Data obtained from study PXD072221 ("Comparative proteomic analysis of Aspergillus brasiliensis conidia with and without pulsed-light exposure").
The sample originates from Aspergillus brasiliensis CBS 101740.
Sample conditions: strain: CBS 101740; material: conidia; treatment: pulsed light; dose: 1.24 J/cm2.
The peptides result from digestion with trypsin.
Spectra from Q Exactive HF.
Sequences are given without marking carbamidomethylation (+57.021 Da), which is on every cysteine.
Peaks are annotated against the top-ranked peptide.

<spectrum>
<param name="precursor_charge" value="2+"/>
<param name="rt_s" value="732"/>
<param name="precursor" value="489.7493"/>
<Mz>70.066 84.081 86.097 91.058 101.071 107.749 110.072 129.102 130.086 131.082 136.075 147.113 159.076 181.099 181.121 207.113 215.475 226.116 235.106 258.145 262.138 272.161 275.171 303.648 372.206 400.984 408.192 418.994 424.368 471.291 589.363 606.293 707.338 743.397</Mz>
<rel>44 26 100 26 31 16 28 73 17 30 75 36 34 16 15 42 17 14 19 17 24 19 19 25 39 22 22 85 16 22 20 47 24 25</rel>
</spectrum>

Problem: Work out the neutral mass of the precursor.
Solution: The neutral mass is 977.484 Da, from (m/z − 1.00728) × 2.

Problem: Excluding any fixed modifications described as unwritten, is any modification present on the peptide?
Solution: Nope.

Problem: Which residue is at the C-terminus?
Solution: Lysine (K).

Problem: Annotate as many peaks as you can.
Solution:
m/z 147.113: y1 +K
m/z 408.192: y3 +TC
m/z 606.293: y5 +PT
m/z 303.648: y5^2
m/z 707.338: y6 +T
m/z 159.076: b2 +SA
m/z 272.161: b3 +L
m/z 129.102: y1-H2O
m/z 130.086: y1-NH3
m/z 131.082: a2
m/z 70.066: imm. P
m/z 84.081: imm. K-NH3
m/z 86.097: imm. L/I

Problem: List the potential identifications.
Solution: SALTPTTCK (near certain, 99%)